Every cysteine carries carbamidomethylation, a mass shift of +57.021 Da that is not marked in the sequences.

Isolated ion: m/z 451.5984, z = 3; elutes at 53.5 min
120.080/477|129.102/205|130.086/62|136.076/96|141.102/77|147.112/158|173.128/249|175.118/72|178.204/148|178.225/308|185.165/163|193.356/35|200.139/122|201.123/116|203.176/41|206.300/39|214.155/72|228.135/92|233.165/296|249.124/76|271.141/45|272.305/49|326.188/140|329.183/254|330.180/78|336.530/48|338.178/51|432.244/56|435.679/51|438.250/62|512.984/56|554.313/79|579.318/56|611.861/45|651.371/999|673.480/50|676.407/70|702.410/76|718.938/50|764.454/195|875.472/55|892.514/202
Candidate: LFTVQIPHK[GG]R
Posterior probability: 99%
Modified residues: a diglycine remnant of ubiquitin on K9 | Error: +0.7 ppm | Cleavages seen: 5 of 9 | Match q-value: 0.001 | Source protein: Guanine nucleotide-exchange factor SEC12 (PREB, Q9HCU5) | Location: 264-273 | Species: Homo sapiens | Neutral mass: 1351.773 Da | Residues the ladder does not order: L1-V4, H8-K9
Fragment annotation: F immonium at 120.080, int(TV-CO) at 173.128, y1 at 175.118, int(VQ-CO) at 200.139, int(TV) at 201.123, int(VQ) at 228.135, a2 at 233.165, int(FT) at 249.124, y4++ at 326.188, int(TVQ) at 329.183, y6-NH3++ at 438.250, y3 at 554.313, y4 at 651.371, b6 at 702.410, y5 at 764.454, y6-NH3 at 875.472, y6 at 892.514

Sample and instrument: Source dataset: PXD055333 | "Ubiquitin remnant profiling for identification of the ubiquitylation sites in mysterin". Sample: Homo sapiens. Sample conditions: strain: HEK293T; material: cells; genotype: mysterin wild type overexpression; extract: K-ε-GG ubiquitin remnant peptide enrichment. Digest: trypsin. Tandem mass spectra were obtained on Orbitrap Fusion Lumos by means of HCD fragmentation.